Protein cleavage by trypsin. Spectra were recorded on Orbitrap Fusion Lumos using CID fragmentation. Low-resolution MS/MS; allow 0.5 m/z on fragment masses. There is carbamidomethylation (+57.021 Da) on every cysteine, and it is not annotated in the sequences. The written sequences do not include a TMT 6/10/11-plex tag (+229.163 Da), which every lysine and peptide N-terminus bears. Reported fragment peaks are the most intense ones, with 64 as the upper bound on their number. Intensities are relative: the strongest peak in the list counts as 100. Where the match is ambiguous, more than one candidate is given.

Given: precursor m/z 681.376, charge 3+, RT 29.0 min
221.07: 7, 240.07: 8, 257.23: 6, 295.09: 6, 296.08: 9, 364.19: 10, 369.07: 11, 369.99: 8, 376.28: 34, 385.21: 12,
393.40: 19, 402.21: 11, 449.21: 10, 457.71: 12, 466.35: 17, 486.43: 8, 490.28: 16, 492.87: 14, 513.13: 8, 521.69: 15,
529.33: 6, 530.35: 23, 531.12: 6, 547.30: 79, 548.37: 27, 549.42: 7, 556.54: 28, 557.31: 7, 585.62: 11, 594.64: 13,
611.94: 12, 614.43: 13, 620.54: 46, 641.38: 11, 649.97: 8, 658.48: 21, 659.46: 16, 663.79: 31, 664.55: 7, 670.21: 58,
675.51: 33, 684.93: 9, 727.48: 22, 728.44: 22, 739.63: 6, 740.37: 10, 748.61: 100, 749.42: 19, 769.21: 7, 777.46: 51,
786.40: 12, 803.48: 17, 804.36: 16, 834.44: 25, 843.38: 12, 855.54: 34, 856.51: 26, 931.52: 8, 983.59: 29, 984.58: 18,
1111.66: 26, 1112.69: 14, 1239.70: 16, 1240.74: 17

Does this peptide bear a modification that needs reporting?
No.

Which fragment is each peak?
376.28: y1 +K
490.28: y2 +N
547.30: y3 +G
803.48: y5 +QQ
931.52: y6 +Q
466.35: y6 2+
594.64: y8 2+ +QQ
843.38: y12 2+
486.43: b2 +QQ
614.43: b3 +Q
727.48: b4 +L
855.54: b5 +Q
983.59: b6 +Q
1111.66: b7 +Q
556.54: b7 2+
1239.70: b8 +Q
620.54: b8 2+
748.61: b10 2+ +QQ
529.33: y3-H2O
739.63: b10-H2O 2+
530.35: y7 2+ or y3-NH3
658.48: y9 2+ or y4-NH3
548.37: y3 iso1
984.58: b6 iso1
1112.69: b7 iso1

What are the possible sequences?
QQQLQQQQQQGNK
Estimated confidence: almost certain, 99%
Not ruled out: nothing close

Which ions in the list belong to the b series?
b2, b3, b4, b5, b6, b7, b8 and b10.

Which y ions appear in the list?
y1, y2, y3, y5, y6, y8 and y12.

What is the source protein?
Microtubule cross-linking factor 3 (MTCL3, Q5TF21), residues 72 to 84.